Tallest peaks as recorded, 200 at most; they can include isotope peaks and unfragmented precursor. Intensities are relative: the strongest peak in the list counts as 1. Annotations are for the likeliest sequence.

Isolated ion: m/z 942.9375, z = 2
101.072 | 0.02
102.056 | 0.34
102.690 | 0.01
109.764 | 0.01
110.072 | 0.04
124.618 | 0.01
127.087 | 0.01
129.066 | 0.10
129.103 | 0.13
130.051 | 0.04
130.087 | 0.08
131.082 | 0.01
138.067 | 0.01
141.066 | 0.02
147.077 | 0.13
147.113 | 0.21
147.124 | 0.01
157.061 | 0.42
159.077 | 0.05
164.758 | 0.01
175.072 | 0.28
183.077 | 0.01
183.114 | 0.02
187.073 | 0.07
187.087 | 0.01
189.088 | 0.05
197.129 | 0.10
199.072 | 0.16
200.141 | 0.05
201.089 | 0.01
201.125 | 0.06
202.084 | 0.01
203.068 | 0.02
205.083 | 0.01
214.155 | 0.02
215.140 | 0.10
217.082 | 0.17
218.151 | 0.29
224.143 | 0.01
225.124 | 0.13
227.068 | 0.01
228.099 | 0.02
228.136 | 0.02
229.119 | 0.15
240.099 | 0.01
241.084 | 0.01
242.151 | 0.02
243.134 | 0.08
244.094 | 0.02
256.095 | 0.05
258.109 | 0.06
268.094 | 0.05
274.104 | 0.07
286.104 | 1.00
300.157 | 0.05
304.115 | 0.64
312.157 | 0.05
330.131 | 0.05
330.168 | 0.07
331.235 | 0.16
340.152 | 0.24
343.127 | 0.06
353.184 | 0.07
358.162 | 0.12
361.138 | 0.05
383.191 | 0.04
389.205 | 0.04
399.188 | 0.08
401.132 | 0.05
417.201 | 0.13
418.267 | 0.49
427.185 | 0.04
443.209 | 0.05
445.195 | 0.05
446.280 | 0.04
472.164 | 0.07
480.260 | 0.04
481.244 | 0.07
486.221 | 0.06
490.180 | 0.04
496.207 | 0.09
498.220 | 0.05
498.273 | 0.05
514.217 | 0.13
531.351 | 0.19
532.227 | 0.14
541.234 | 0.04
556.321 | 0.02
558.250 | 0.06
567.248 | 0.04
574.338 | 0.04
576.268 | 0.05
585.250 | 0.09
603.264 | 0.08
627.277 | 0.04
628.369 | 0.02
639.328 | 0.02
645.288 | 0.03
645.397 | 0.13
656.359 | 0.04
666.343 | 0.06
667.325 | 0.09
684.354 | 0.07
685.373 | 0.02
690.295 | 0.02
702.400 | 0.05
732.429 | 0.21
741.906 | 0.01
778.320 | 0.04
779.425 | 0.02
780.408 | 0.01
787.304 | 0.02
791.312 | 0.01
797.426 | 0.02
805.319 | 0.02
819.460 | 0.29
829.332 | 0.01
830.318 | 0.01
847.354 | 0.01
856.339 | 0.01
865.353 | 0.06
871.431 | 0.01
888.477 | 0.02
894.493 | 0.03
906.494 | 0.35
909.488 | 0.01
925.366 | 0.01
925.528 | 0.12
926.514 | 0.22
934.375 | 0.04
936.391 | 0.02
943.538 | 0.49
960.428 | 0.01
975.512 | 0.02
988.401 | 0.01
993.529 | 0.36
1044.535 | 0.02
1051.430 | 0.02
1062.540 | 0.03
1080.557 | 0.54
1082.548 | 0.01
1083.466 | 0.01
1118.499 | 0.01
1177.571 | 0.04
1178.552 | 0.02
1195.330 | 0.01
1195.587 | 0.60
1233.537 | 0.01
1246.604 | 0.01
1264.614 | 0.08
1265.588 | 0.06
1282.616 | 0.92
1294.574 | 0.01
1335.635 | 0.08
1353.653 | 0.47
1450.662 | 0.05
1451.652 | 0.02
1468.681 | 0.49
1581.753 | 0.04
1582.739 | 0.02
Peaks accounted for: y1 +K 147.113, y2 +A 218.151, y3 +L 331.235, y4 +S 418.267, y5 +L 531.351, y6 +N 645.397, y7 +S 732.429, y8 +S 819.460, y9 +S 906.494, y10 +S 993.529, y11 +S 1080.557, y12 +D 1195.587, y13 +S 1282.616, y14 +A 1353.653, y15 +D 1468.681, y16 +L 1581.753, b2 +SS 175.072, b3 +E 304.115, b4 +L 417.201, b5 +D 532.227, b6 +A 603.264, b7 +S 690.295, b8 +D 805.319, y1-H2O 129.103, y1-NH3 130.087, y2-H2O 200.141, y2-NH3 201.125, y6-NH3 628.369, y9-H2O 888.477, y10-H2O 975.512, y11-H2O 1062.540, y12-H2O 1177.571, y12-NH3 1178.552, y13-H2O 1264.614, y13-NH3 1265.588, y14-H2O 1335.635, y15-H2O 1450.662, b2-H2O 157.061, b3-H2O 286.104, b4-H2O 399.188, b5-H2O 514.217, b6-H2O 585.250, a2 147.077, a4 389.205, int(AS-CO) 131.082, int(AS-H2O) 141.066, int(AS) 159.077, int(DA) 187.073, int(SE-CO) 189.088, int(SE-H2O) 199.072, int(SN) 202.084, int(SD) 203.068, int(EL-CO) 215.140, int(SE) 217.082, int(EL-H2O) 225.124, int(NL) 228.136, int(LD) 229.119, int(EL) 243.134, int(DAS-H2O) 256.095, int(DAS) 274.104, int(LDA) 300.157, int(SEL-H2O) 312.157, int(SEL) 330.168, int(ELD-H2O) 340.152, int(ELD) 358.162, int(ASDS) 361.138, int(SELD) 445.195, immonium E 102.056
Peptide call: SSELDASDSSSSSNLSLAK [99%]
Modifications: none | Calculated mass: 1883.8596 Da | Matched intensity: 77% | Source protein: MAP/microtubule affinity-regulating kinase 3 (MARK3, P27448) | Precursor neutral mass: 1883.860 Da

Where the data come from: Biological source: Homo sapiens. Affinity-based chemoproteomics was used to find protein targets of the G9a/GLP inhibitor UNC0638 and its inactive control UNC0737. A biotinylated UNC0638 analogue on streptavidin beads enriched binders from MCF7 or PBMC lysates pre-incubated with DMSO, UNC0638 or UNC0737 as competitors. Sample details: strain: MCF7; material: whole cell lysate; extract: affinity pull-down on immobilised UNC0965 (biotinylated UNC0638). The digest was prepared with trypsin. What were the spectra measured on? Q Exactive. Multiply charged fragments may be listed at their singly charged m/z, since the data were charge-deconvoluted.